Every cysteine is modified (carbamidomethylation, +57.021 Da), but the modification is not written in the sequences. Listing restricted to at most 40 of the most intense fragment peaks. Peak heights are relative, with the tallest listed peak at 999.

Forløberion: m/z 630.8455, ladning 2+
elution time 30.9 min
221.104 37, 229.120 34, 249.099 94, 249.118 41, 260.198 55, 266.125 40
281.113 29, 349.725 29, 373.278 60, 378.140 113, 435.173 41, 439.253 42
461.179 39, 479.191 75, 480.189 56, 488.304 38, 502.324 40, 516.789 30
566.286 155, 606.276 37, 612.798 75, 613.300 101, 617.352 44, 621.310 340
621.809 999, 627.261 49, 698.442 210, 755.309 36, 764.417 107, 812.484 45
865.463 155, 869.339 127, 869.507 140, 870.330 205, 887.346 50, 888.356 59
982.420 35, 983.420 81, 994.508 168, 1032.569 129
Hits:
1. VEYGNPIIEVK, 0.99
Modified residues: none; Formula: C58H93N13O18; Calculated mass: 1259.6762 Da; Precursor error: +0.2 ppm; Explained intensity: 15%; Observed mass: 1259.676 Da; Order not shown by the fragments: V1-E2, P6-I7, I8-K11
Ions assigned:
* 698.442 = y6
* 869.507 = y8
* 1032.569 = y9
* 812.484 = y7
* 488.304 = y4
* 229.120 = b2
* 516.789 = y9++
* 349.725 = y6++

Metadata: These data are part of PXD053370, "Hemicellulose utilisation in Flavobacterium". Species of origin: Flavobacterium sp. F52. The sample: material: whole cells; medium: minimal A medium with glucose. Cleavage enzyme: trypsin. Instrument: Orbitrap Fusion.